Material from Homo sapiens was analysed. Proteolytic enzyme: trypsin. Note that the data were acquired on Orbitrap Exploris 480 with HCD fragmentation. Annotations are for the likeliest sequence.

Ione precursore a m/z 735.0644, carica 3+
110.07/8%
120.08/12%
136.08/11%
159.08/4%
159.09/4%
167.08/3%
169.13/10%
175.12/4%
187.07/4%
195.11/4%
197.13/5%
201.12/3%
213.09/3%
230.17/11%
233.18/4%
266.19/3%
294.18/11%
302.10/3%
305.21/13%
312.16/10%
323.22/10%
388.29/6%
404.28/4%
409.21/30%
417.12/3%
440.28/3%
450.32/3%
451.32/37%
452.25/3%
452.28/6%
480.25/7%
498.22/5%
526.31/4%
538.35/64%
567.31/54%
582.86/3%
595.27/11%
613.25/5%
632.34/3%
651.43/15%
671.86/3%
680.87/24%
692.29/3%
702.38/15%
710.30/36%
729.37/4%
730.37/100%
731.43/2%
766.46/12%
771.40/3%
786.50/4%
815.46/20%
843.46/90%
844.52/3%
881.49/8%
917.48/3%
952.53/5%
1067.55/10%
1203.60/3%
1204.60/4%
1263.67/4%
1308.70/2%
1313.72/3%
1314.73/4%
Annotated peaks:
| m/z | ion |
|---|---|
| 730.37 | b3 |
| 843.46 | b4 |
| 538.35 | y2 |
| 567.31 | b2 |
| 451.32 | y1 |
| 409.21 | PPVN(deam) internal |
| 680.87 | y10++ |
| 815.46 | a4 |
| 651.43 | y3 |
| 702.38 | a3 |
| 305.21 | cleaved tag |
| 120.08 | F immonium |
| 766.46 | y4 |
| 136.08 | Y immonium |
| 595.27 | PPVN(deam)AD internal |
| 294.18 | PPV internal |
| 1067.55 | y7 |
| 312.16 | PVN(deam) internal |
| 169.13 | PV-CO internal |
| 881.49 | y5 |
| 480.25 | PPVN(deam)A internal |
| 452.28 | b1 |
| 498.22 | PVN(deam)AD internal |
| 613.25 | PVN(deam)ADD internal |
| 197.13 | PV internal |
| 952.53 | y6 |
| 187.07 | N(deam)A internal |
| 159.08 | N(deam)A-CO internal |
| 195.11 | PP internal |
| 1263.67 | y9 |
| 302.10 | N(deam)AD internal |
| 671.86 | y10-H2O++ |
| 417.12 | N(deam)ADD internal |
| 632.34 | y9++ |
| 201.12 | LS internal |
Shortlist:
1) (tmtpro)-FDYIPPVN(deam)ADDLSK(tmtpro): 99%
Formula: C89[13C]14H157N17[15N]4O31; Share of listed intensity explained: 81%; Organism: Homo sapiens; Observed mass: 2202.171 Da; Residues the ladder does not order: P6-V7